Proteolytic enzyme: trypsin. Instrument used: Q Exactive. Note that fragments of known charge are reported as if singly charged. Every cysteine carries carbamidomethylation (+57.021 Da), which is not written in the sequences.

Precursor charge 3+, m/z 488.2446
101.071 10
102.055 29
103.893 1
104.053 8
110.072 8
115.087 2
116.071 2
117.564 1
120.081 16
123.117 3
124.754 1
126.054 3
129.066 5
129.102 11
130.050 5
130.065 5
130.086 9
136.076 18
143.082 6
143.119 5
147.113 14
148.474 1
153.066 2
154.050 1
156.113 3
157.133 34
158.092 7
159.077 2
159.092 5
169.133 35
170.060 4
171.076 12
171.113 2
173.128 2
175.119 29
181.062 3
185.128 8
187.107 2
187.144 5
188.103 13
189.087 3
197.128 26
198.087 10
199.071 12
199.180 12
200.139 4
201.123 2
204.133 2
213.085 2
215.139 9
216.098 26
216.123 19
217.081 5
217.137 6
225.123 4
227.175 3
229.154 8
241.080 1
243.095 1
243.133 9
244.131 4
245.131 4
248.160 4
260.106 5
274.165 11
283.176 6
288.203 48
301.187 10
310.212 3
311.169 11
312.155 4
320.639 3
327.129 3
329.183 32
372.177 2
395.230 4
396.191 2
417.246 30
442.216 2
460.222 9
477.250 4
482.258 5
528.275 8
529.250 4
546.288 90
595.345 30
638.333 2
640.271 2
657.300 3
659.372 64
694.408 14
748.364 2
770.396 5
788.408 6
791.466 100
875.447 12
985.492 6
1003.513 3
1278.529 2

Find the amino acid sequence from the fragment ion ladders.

The precursor has m/z 488.2446 and charge 3+, which gives a neutral mass of 1461.712 Da.

The y ladder begins at 19.018 (water plus a proton) and is read from the C-terminus:
y1 175.119: +156.101 = R
y2 288.203: +113.084 = L/I
y3 417.246: +129.043 = E
y4 546.288: +129.042 = E
y5 659.372: +113.084 = L/I
y6 788.408: +129.036 = E
y7 875.447: +87.039 = S
y8 1003.513: +128.066 = Q
Last y ion to whole peptide (MH+): 459.21 = a gap of unknown composition

b series, read from the N-terminus, beginning at a proton (1.007):
b2 216.098: +215.091 = a gap that fits N + T, or Q + S (order open)
b3 329.183: +113.085 = L/I
b4 460.222: +131.039 = M

So far the sequence reads (215.091 Da)LMQSELEELR, with masses in place of the unread parts. Leu and Ile weigh the same, so both are written L.

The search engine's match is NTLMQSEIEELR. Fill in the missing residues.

215.091: NT, 215.091 by calculation
The peptide's calculated mass is 1461.713 Da.

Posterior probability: 0.99
Peak annotations: Q immonium (101.071), E immonium (102.055), M immonium (104.053), y1-NH3 (158.092), y1 (175.119), internal TL-CO (187.144), a2 (188.103), internal SE-CO (189.087), internal TL-H2O (197.128), b2-H2O (198.087), b2-NH3 (199.071), internal TL (215.139), b2 (216.098), internal SE (217.081), internal LM-CO (217.137), internal EI-H2O (225.123), internal EI (243.133), internal LM (245.131), internal MQ (260.106), y2 (288.203), a3 (301.187), b3-H2O (311.169), b3-NH3 (312.155), b3 (329.183), internal EIE (372.177), y3 (417.246), b4-H2O (442.216), b4 (460.222), y4-H2O (528.275), y4 (546.288), b6-H2O (657.300), y5 (659.372), y6 (788.408), y7 (875.447), y8-H2O (985.492), y8 (1003.513)